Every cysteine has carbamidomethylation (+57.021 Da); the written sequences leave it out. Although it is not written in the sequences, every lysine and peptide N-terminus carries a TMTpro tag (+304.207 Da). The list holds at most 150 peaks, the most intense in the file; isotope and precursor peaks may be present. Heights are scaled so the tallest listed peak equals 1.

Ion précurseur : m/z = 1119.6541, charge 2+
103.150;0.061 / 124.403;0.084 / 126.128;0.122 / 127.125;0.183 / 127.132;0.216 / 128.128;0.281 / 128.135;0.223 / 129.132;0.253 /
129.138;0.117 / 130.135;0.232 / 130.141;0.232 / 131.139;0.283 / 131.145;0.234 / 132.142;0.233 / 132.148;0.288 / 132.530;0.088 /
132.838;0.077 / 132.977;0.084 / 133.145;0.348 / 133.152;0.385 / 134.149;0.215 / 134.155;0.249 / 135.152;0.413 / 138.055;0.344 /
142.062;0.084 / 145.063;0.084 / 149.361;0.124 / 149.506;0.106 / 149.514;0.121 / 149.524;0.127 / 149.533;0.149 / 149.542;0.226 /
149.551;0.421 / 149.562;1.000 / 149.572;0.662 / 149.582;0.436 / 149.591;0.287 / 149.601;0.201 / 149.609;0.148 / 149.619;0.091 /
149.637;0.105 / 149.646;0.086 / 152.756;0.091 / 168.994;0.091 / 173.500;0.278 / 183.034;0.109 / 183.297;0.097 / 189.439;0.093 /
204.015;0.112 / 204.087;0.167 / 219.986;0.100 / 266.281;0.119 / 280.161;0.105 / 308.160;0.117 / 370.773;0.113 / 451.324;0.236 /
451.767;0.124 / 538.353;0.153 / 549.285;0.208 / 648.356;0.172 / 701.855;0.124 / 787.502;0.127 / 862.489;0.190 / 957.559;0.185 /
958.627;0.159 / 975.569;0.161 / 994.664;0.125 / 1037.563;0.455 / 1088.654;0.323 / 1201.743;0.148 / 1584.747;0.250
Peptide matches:
1) EDVLTLLLPVMGDSK, confident, 99%
Elemental formula: C88[13C]14H174N18[15N]4O30S | Explained intensity: 47% | From protein: 26S proteasome non-ATPase regulatory subunit 2 (Psmd2, Q8VDM4) | Residues: 495-509 | Species: Mus musculus | Residues whose order the peaks leave open: E1-D2, L4-T5, P9-D13
Peak labels: [(1037.563, "y7+"), (135.152, "tag reporter"), (133.152, "tag reporter"), (133.145, "tag reporter"), (1088.654, "b7+"), (132.148, "tag reporter"), (131.139, "tag reporter"), (128.128, "tag reporter"), (129.132, "tag reporter"), (134.155, "tag reporter"), (451.324, "y1+"), (131.145, "tag reporter"), (132.142, "tag reporter"), (130.141, "tag reporter"), (130.135, "tag reporter"), (128.135, "tag reporter"), (127.132, "tag reporter"), (134.149, "tag reporter"), (549.285, "b2+"), (862.489, "b5+"), (957.559, "b6-H2O+"), (127.125, "tag reporter"), (648.356, "b3+"), (975.569, "b6+"), (538.353, "y2+"), (1201.743, "b8+"), (126.128, "tag reporter"), (129.138, "tag reporter")]

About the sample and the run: The sample was taken from Mus musculus. Digestion was done with trypsin. The fragmentation method was HCD, and the measurements were made on Orbitrap Fusion.